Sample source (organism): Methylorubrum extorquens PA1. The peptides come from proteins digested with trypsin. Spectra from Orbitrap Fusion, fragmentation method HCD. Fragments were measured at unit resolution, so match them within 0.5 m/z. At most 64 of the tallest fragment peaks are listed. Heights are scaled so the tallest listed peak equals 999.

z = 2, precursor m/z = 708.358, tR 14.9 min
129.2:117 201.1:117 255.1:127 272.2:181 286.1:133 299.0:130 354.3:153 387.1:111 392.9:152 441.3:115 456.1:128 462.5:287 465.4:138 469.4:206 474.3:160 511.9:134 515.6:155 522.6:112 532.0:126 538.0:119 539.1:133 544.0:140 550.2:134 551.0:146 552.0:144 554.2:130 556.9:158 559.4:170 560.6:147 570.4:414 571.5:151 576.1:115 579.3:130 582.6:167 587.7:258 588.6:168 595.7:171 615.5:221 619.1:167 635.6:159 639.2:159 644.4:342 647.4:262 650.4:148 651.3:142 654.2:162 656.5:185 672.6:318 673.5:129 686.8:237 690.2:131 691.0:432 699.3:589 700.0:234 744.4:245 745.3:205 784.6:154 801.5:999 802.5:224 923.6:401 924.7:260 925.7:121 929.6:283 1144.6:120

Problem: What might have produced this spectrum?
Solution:
- AGLGSTKGPC[+57.0215]TNPR [0.99]

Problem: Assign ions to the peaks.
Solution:
ion	m/z
b2	129.2
y2	272.2
y8++ or b10++	465.4
b6-H2O or y4-H2O	469.4
y10++	559.4
b7	615.5
y12++	644.4
y5	647.4
b8 or y13++	672.6
p-H2O++	699.3
y6	744.4
y7	801.5
y7 isotope	802.5
y8 or b10	929.6
b12	1144.6

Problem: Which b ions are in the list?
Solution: b2, b7 and b12.

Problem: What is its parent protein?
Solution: Alpha/beta hydrolase domain-containing protein (BK022_10605, A0A1S1P5Z6), residues 445 to 458; it is shared, with other genes numbering 2.

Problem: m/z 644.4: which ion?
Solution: For m/z 644.4, the assignment is y12++: the last 12 residues (LGSTKGPCTNPR), charge 2+.